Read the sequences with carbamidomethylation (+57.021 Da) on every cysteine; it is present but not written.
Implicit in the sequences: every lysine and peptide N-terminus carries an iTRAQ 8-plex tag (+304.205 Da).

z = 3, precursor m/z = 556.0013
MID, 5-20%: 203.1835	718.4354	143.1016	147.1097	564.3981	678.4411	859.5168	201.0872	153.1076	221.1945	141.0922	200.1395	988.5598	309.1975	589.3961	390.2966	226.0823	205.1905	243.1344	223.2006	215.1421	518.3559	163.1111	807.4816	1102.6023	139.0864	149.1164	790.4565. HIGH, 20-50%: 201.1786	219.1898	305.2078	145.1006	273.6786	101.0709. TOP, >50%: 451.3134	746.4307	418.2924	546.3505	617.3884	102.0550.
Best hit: LQAEIENIK
Estimated confidence: very strong
PTMs: only the fixed ones
Monoisotopic mass: 1664.9922 Da
Precursor error: -6.1 ppm
Observed mass: 1664.982 Da
Order not fixed by the main ion series: none
Fragment matches:
101.0709,imm. Q
102.0550,imm. E
201.0872,internal-AE
243.1344,internal-EI
390.2966,a1
418.2924,b1
451.3134,y1
518.3559,a2
546.3505,b2
564.3981,y2
589.3961,a3
617.3884,b3
678.4411,y3
718.4354,a4
746.4307,b4
790.4565,y4-NH3
807.4816,y4
859.5168,b5
988.5598,b6
1102.6023,b7

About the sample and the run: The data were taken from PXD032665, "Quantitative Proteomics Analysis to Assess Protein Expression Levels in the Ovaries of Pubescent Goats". Species of origin: Capra hircus. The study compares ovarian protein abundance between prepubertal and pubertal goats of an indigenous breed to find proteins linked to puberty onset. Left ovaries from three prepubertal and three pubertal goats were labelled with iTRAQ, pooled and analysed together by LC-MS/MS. Recorded for this sample: strain: Anhui white goat; material: ovary; itraq mix: prepubertal and pubertal ovaries. Proteins were subjected to digestion with trypsin. Instrument | Q Exactive HF.